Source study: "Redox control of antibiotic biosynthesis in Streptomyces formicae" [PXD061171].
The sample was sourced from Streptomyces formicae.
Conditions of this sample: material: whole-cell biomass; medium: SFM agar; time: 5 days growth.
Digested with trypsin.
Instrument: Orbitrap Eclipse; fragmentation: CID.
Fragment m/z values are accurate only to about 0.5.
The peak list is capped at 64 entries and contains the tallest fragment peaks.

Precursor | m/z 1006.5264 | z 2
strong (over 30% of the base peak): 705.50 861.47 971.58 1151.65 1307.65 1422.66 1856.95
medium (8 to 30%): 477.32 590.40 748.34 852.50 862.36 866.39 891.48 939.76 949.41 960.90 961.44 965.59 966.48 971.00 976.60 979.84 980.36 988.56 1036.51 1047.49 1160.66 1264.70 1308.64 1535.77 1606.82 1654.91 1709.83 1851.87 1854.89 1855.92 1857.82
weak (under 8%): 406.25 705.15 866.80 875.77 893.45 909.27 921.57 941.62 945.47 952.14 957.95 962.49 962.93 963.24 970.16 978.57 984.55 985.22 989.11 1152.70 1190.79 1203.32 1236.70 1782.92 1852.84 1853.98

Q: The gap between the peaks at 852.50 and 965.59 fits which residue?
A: The residue mass of leucine or isoleucine (L/I) is 113.08, which matches the gap of 113.09.

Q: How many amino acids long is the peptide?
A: The peptide is 15 residues long.

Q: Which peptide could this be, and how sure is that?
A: [TMTpro]-TALDFLADIGC[Carbamidomethyl]VEQR - firm

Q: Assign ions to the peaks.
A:
406.25,b1
477.32,b2
590.40,b3
705.50,b4
748.34,y6
852.50,b5
861.47,y7
862.36,y7 isotope
965.59,b6
966.48,b6 isotope
976.60,y8
1036.51,b7
1047.49,y9
1151.65,b8
1152.70,b8 isotope
1160.66,y10
1236.70,a9
1264.70,b9
1307.65,y11
1308.64,y11 isotope
1422.66,y12
1535.77,y13
1606.82,y14
1709.83,b13